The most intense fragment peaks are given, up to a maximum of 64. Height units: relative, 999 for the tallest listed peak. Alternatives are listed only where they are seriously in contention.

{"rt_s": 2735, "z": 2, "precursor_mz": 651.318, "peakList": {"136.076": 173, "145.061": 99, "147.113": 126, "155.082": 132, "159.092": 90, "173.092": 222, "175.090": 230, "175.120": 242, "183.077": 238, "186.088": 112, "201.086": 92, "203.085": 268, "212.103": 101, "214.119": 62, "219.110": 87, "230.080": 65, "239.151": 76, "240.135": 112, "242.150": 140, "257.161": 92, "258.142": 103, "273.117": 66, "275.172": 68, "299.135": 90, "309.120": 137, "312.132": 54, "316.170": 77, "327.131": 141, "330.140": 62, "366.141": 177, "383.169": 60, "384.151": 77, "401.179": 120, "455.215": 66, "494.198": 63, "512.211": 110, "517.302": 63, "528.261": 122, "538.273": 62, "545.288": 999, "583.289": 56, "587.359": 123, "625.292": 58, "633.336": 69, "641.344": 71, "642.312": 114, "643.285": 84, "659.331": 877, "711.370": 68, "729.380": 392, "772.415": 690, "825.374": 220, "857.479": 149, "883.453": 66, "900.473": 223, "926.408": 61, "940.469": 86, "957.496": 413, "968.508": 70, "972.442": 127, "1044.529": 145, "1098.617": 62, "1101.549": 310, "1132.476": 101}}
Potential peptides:
1. EAGSGQINPC(cam)IR: 99%
PTMs: carbamidomethylation on C10 | Monoisotopic mass: 1300.6194 Da | Intensity explained: 57% | Bonds covered: 8 of 11 | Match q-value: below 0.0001 | Protein: CDGSH iron-sulfur domain-containing protein 2 homologue (A0A8R2AKM5) | Species: Bombyx mori | Stretches of unproven order: E1-A2, P9-I11
Annotated peaks: 175.120 = y1 | 545.288 = y4 | 659.331 = y5 | 772.415 = y6 | 900.473 = y7 | 957.496 = y8 | 1044.529 = y9 | 1101.549 = y10 | 201.086 = b2 | 528.261 = y4-NH3 | 883.453 = y7-NH3 | 940.469 = y8-NH3 | 183.077 = b2-H2O | 327.131 = b4-H2O | 384.151 = b5-H2O | 512.211 = b6-H2O | 625.292 = b7-H2O | 173.092 = a2 | 642.312 = precursor-H2O 2+ | 145.061 = int GS | 186.088 = int GQ | 212.103 = int NP | 242.150 = int QI | 330.140 = int GSGQ
Further peaks fit a co-eluting peptide: AMLQKPDLEQK [z=2] - 147.113 = y1 | 203.085 = b2 | 275.172 = y2 | 316.170 = b3 | 517.302 = y4 | 729.380 = y6 | 857.479 = y7 | 1098.617 = y9

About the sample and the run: The sample is from Bombyx mori. Proteolysis was carried out with trypsin. Acquired on Orbitrap Exploris 480 with HCD.